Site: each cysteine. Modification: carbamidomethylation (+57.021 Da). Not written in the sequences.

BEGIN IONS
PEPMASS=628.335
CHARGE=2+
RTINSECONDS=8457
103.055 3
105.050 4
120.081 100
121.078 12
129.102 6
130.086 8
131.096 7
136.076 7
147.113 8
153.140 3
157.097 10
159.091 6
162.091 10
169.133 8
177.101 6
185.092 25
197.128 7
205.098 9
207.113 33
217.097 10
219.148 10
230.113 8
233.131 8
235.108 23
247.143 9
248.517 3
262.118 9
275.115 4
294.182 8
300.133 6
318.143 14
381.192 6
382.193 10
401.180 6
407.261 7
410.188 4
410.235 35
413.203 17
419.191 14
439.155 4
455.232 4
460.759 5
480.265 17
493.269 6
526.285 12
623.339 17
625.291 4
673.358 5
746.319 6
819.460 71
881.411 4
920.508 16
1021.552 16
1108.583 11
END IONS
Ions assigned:
imm(F) 120.081
y1-H2O 129.102
y1-NH3 130.086
y1 147.113
internal PV-CO 169.133
internal PV 197.128
a2 207.113
b2-H2O 217.097
b2 235.108
y2 294.182
b3-H2O 318.143
y3 407.261
y7++ 410.235
internal PVSE 413.203
b4-H2O 419.191
y8++ 460.759
internal PVSEI 526.285
y5 623.339
internal PVSEIF 673.358
y7 819.460
y8 920.508
y9 1021.552
y10 1108.583
Proposed sequence: FSTTPVSEIFK - 99%
PTMs: none | Share of listed intensity explained: 66% | Protein: Glutaredoxin-dependent peroxiredoxin (LOC112289125, A9RW02) | Position in protein: 59-69 | Taxon: Physcomitrium patens | Observed mass: 1254.655 Da | Residues the ladder does not order: P5-V6, S7-E8

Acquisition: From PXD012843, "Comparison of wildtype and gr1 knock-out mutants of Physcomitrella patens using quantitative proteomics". The biological material was derived from Physcomitrium patens. Conditions of this sample: material: protonema; treatment: low light; mixed genotypes: wild type background (plastid roGFP2 sensor line) and gr1 knockout. Protein digestion was performed with trypsin. Spectra were recorded on Q Exactive using HCD fragmentation.